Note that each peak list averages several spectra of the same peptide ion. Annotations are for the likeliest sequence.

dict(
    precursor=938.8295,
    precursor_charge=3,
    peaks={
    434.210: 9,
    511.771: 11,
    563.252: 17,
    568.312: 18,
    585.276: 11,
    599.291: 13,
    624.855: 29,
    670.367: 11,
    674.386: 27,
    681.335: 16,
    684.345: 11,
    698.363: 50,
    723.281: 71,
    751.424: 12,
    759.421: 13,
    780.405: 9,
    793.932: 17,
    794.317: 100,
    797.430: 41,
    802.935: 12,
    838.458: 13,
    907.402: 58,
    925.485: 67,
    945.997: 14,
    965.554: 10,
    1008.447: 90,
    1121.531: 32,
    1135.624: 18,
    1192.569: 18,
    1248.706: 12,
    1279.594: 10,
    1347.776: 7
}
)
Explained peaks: {"434.210": "y(3) +C[+57.0215]VR", "563.252": "y(4) +E", "723.281": "y(5) +C[+57.0215]", "794.317": "y(6) +A", "907.402": "y(7) +L", "1008.447": "y(8) +T", "1121.531": "y(9) +I", "1192.569": "y(10) +A", "1279.594": "y(11) +S", "599.291": "b(5)", "698.363": "b(6) +V", "797.430": "b(7) +V", "925.485": "b(8) +Q", "1135.624": "b(10) +PL", "1248.706": "b(11) +L", "1347.776": "b(12) +V", "681.335": "b(6)-NH3", "780.405": "b(7)-NH3", "670.367": "a(6)"}
Top hit: ILEENVVQPLLVSTSAITLAC[+57.0215]EC[+57.0215]VR
ID confidence: near certain
Molecular formula: C121H208N32O40S2; Calculated mass: 2813.4667 Da; Matched intensity: 76%; Cleavages seen: 16 of 24

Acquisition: Sample origin: Zea mays. Which fragmentation method? CID.